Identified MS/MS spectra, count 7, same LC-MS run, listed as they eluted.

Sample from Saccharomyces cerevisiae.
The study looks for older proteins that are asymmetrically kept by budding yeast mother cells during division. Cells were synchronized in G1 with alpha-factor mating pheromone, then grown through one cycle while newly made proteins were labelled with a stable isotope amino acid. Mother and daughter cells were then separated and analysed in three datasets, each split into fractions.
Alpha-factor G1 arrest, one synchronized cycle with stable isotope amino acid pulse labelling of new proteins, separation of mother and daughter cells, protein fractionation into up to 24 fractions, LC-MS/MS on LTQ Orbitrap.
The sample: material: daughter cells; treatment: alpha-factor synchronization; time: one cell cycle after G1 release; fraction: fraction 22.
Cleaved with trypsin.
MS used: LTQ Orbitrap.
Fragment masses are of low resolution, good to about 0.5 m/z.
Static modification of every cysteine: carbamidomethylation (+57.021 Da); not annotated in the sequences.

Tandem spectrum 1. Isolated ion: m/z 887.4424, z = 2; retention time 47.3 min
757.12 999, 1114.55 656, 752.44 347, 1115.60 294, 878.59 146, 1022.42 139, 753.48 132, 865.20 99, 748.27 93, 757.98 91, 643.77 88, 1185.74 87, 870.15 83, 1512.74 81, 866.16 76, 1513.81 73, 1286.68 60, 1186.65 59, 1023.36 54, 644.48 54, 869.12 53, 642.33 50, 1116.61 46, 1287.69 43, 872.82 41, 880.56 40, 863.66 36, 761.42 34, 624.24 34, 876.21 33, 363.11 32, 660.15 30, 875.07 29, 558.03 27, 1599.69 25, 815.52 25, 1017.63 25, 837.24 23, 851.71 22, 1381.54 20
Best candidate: TCPETAPHKPYVAFR (secure)
Theoretical neutral mass: 1772.8668 Da
Precursor error: +1.9 ppm
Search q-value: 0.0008
Ion assignments:
| m/z | ion |
|---|---|
| 752.44 | y6 |
| 880.56 | y7 |
| 1017.63 | y8 |
| 1114.55 | y9 |
| 558.03 | y9++ |
| 1185.74 | y10 |
| 1286.68 | y11 |
| 643.77 | y11++ |
| 1512.74 | y13 |
| 660.15 | b6 |
| 1022.42 | b9 |
| 1381.54 | b12 |
| 1599.69 | b14 |
| 642.33 | b6-H2O |
| 876.21 | b8-H2O |
| 757.12 | y13++ or b7 |
| 878.59 | prec-H2O++ |
| 753.48 | y6 isotope |
| 1023.36 | b9 isotope |
| 1115.60 | y9 isotope |
| 1186.65 | y10 isotope |
| 1287.69 | y11 isotope |
| 1513.81 | y13 isotope |

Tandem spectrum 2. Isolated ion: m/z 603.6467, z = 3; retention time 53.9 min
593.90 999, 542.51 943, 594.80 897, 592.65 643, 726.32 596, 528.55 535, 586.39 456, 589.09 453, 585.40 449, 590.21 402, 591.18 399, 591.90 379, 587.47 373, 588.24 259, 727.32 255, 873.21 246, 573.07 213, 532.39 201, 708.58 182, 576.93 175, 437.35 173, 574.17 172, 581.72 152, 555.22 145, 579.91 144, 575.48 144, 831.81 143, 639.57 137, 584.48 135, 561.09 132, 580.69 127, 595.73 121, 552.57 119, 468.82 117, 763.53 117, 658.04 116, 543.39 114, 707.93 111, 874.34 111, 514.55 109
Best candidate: YSAHNYHPLPVVFHK (probable)
Theoretical neutral mass: 1807.9158 Da
Precursor error: +1.4 ppm
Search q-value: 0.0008
Ion assignments:
| m/z | ion |
|---|---|
| 726.32 | y6 |
| 468.82 | y8++ |
| 573.07 | b5 |
| 873.21 | b7 |
| 437.35 | b7++ |
| 542.51 | b9++ |
| 763.53 | b13++ |
| 831.81 | b14++ |
| 727.32 | y6 isotope |
| 874.34 | b7 isotope |

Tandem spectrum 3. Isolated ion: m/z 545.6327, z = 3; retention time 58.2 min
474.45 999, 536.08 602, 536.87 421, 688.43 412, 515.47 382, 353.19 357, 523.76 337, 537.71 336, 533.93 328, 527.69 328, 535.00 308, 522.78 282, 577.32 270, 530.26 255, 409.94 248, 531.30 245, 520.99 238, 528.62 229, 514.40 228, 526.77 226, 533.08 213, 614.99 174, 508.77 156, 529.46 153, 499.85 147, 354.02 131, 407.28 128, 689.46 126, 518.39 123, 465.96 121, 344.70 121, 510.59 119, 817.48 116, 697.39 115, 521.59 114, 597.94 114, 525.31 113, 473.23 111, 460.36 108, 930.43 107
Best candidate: RPWHQLEPLAPYK (secure)
Theoretical neutral mass: 1633.8729 Da
Precursor error: +2.1 ppm
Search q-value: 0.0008
Ion assignments:
| m/z | ion |
|---|---|
| 407.28 | y3 |
| 688.43 | y6 |
| 344.70 | y6++ |
| 817.48 | y7 |
| 930.43 | y8 |
| 465.96 | y8++ |
| 530.26 | y9++ |
| 577.32 | b4 |
| 353.19 | b5++ |
| 409.94 | b6++ |
| 474.45 | b7++ |
| 522.78 | b8++ |
| 614.99 | b10++ |
| 689.46 | y6 isotope |

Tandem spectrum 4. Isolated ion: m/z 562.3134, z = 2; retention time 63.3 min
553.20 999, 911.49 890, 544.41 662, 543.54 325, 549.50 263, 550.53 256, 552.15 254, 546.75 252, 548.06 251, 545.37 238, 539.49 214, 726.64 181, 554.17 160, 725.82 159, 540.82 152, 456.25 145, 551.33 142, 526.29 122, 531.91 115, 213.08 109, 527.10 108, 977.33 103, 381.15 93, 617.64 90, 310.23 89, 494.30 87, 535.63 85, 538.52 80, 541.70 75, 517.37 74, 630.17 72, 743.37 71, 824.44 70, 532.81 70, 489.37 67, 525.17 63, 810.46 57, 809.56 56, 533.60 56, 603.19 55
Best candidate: VISCAVLAYK (secure)
Theoretical neutral mass: 1122.6107 Da
Precursor error: +1.4 ppm
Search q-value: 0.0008
Ion assignments:
| m/z | ion |
|---|---|
| 310.23 | y2 |
| 381.15 | y3 |
| 494.30 | y4 |
| 824.44 | y7 |
| 911.49 | y8 |
| 456.25 | y8++ |
| 213.08 | b2 |
| 630.17 | b6 |
| 743.37 | b7 |
| 977.33 | b9 |
| 553.20 | prec-H2O++ |

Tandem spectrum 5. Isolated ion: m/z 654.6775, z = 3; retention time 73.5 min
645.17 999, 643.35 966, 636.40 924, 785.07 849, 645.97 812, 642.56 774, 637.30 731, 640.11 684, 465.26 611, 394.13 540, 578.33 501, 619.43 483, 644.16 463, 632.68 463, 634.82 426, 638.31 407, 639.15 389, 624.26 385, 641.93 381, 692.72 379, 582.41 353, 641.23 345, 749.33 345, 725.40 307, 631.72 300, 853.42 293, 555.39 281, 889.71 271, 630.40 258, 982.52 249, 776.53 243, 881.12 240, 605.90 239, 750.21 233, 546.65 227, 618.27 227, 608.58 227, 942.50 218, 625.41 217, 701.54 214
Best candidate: LAQKPNTNLEQFIASCK (probable)
Theoretical neutral mass: 1961.0040 Da
Precursor error: +3.4 ppm
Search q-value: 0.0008
Ion assignments:
| m/z | ion |
|---|---|
| 394.13 | y3 |
| 465.26 | y4 |
| 578.33 | y5 |
| 725.40 | y6 |
| 853.42 | y7 |
| 982.52 | y8 |
| 889.71 | y15++ |
| 555.39 | b10++ |
| 619.43 | b11++ |
| 692.72 | b12++ |
| 749.33 | b13++ |
| 785.07 | b14++ |

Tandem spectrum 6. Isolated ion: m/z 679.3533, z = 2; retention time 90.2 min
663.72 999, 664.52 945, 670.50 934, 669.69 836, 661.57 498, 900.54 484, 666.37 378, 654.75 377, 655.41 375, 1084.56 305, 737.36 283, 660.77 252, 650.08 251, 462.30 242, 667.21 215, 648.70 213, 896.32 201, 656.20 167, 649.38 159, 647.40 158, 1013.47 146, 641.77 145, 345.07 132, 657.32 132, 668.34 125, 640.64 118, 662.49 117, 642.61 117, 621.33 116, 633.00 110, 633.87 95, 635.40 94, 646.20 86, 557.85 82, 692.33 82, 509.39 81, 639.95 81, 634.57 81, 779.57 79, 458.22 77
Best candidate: ICAIYAGFPAFK (secure)
Theoretical neutral mass: 1356.6900 Da
Precursor error: +1.5 ppm
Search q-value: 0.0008
Ion assignments:
| m/z | ion |
|---|---|
| 462.30 | y4 |
| 666.37 | y6 |
| 737.36 | y7 |
| 900.54 | y8 |
| 1013.47 | y9 |
| 1084.56 | y10 |
| 345.07 | b3 |
| 458.22 | b4 |
| 621.33 | b5 |
| 692.33 | b6 |
| 896.32 | b8 |
| 649.38 | y6-NH3 |
| 670.50 | prec-H2O++ |
| 667.21 | y6 isotope |

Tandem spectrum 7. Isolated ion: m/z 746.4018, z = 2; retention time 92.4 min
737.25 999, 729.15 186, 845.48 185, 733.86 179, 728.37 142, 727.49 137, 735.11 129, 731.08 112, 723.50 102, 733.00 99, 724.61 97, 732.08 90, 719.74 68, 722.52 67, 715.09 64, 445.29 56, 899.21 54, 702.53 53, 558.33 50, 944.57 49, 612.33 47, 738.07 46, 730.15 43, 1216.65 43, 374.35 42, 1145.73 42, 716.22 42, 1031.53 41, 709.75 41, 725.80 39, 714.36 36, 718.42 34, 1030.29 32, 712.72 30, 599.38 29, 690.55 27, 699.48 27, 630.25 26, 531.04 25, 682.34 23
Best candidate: QFANSVTWLANIK (secure)
Theoretical neutral mass: 1490.7882 Da
Precursor error: +0.6 ppm
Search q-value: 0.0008
Ion assignments:
| m/z | ion |
|---|---|
| 374.35 | y3 |
| 445.29 | y4 |
| 558.33 | y5 |
| 845.48 | y7 |
| 944.57 | y8 |
| 1031.53 | y9 |
| 1145.73 | y10 |
| 1216.65 | y11 |
| 682.34 | y12++ |
| 727.49 | y6-NH3 |
| 630.25 | b6-NH3 |
| 737.25 | prec-H2O++ |